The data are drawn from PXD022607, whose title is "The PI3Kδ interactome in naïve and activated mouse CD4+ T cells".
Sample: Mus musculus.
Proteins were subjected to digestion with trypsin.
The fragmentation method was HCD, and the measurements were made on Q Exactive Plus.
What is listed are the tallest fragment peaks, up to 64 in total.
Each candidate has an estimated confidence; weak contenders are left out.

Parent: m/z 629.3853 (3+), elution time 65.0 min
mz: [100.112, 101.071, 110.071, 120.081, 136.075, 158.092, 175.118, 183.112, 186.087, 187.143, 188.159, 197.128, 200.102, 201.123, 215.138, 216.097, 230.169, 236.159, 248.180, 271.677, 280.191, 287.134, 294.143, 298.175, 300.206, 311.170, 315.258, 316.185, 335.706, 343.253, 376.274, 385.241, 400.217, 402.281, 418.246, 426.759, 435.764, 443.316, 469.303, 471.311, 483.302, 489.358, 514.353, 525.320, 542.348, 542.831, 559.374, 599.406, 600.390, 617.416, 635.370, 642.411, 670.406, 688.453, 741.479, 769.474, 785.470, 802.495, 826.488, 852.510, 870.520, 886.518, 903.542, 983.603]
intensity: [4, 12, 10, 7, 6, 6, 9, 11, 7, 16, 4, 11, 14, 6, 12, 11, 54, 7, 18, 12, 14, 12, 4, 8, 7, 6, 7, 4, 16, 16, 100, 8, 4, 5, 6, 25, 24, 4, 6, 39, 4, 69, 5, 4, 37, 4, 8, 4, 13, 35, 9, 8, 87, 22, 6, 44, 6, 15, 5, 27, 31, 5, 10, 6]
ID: [+229.1629]-LQAQVTLTNAQLK[+229.1629]
Estimated probability: 0.99
Modified residues: a TMT 6/10/11-plex tag on the N-terminus and a TMT 6/10/11-plex tag on K13
Calculated monoisotopic mass: 1885.1402 Da
Precursor mass error: -3.3 ppm
Explained intensity: 78%
Protein: TNFAIP3-interacting protein 1 (Tnip1, Q9WUU8)
Location: 510-522
Taxon: Mus musculus
Order not fixed by the main ion series: none
Ions assigned: imm. Q (101.071); internal NA-28 (158.092); internal VT-18 (183.112); internal NA (186.087); internal TL-28 (187.143); internal TL-18 (197.128); internal QA (200.102); internal VT (201.123); internal TL (215.138); internal TN (216.097); cleaved tag (230.169); internal TNA (287.134); internal TLT-18 (298.175); a1 (315.258); internal TLT (316.185); b1 (343.253); y1 (376.274); internal AQVT (400.217); a2 (443.316); b2 (471.311); y2 (489.358); a3 (514.353); b3-17 (525.320); b3 (542.348); y3-18 (599.406); y3-17 (600.390); y3 (617.416); a4 (642.411); b4 (670.406); y4 (688.453); a5 (741.479); b5 (769.474); y5-17 (785.470); y5 (802.495); b6-18 (852.510); b6 (870.520); y6-17 (886.518); y6 (903.542); b7 (983.603)